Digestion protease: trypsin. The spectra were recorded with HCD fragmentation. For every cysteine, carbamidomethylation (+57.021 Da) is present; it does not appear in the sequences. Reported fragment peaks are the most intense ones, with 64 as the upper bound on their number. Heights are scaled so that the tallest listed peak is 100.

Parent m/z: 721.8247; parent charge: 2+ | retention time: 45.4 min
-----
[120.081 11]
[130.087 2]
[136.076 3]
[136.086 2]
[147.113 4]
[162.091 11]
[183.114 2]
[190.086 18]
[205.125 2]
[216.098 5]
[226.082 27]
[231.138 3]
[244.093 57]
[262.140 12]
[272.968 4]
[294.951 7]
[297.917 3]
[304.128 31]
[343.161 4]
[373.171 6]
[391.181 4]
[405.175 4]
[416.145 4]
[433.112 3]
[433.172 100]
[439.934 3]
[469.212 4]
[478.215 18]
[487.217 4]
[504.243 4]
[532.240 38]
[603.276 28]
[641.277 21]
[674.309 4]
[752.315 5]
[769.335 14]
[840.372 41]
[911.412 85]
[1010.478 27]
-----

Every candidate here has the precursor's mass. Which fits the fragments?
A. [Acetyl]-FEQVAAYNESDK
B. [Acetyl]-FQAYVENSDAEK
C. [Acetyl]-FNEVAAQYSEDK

C, that is, [Acetyl]-FNEVAAQYSEDK. Tally of matched b and y ions: 4 for A, 2 for B and 15 for C.

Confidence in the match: 0.99
Peak annotations:
- 433.17: b3
- 911.41: y8
- 244.09: int NE
- 840.37: y7
- 532.24: b4
- 304.13: b2
- 603.28: b5
- 226.08: int NE-H2O
- 1010.48: y9
- 641.28: y5
- 190.09: b1
- 478.22: y4
- 769.34: y6
- 262.14: y2
- 162.09: a1
- 120.08: immonium F
- 373.17: y3-H2O
- 216.10: int NE-CO
- 752.32: y6-NH3
- 674.31: b6
- 147.11: y1
- 504.24: a4
- 343.16: int NEV
- 391.18: y3
- 416.15: b3-NH3
- 405.18: a3
- 136.08: immonium Y
- 130.09: y1-NH3